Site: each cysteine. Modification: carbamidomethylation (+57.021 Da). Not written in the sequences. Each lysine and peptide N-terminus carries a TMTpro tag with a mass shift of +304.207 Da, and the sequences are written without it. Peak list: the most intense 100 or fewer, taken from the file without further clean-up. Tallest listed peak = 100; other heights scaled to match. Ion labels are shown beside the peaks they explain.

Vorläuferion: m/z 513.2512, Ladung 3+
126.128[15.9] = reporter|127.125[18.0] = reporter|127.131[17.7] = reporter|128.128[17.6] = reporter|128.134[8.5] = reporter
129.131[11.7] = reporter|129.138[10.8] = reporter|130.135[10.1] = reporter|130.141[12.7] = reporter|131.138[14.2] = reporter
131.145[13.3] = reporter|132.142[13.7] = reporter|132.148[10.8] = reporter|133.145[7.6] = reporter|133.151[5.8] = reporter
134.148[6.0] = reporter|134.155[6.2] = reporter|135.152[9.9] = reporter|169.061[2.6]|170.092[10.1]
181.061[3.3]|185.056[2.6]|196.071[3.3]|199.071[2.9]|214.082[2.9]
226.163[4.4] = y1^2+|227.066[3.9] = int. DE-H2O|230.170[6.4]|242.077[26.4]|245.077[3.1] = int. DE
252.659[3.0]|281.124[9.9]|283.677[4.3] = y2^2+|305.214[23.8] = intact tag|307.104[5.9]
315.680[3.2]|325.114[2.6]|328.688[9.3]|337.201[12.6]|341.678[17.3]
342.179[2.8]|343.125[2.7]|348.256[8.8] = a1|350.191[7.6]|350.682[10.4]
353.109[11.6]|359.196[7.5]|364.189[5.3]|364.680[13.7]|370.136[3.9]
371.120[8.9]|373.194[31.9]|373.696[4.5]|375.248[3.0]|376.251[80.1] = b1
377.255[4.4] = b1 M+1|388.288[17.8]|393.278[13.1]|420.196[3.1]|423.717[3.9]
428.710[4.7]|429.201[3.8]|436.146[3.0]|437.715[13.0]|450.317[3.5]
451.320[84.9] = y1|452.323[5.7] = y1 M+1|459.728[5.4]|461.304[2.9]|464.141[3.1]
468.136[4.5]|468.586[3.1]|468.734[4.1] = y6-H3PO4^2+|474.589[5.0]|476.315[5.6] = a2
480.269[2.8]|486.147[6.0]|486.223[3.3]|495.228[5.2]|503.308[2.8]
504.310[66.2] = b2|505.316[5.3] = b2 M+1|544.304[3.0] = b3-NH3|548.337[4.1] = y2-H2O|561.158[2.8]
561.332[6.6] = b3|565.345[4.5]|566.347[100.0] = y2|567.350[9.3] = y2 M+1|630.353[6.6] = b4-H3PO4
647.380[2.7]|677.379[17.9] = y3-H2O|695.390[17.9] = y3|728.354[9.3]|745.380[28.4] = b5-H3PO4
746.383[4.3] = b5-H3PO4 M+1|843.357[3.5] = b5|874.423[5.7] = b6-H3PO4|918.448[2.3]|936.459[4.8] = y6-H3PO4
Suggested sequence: AQGS(ph)DEDK, 99%
Molecular formula: C48[13C]14H103N12[15N]4O26P | Monoisotopic mass: 1536.7318 Da | Precursor error: -0.0 ppm | Share of listed intensity explained: 66% | Bonds covered: 6 of 7 | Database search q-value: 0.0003 | Protein: RNA polymerase-associated protein LEO1 (LEO1, Q8WVC0) | Location: 168-175 | Protein's organism: Homo sapiens | Precursor neutral mass: 1536.732 Da

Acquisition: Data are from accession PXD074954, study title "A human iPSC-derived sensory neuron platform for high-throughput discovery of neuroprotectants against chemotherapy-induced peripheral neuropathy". The origin of the sample is Homo sapiens. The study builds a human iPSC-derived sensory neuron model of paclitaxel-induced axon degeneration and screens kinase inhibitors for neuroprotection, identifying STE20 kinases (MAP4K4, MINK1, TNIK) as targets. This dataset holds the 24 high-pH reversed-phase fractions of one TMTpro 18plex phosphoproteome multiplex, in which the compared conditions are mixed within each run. Conditions of this sample: run type: fraction series; extract: Fe-NTA phosphopeptide enrichment; fraction: 9. Digestion was done with trypsin. Spectra from Orbitrap Ascend, fragmentation method HCD.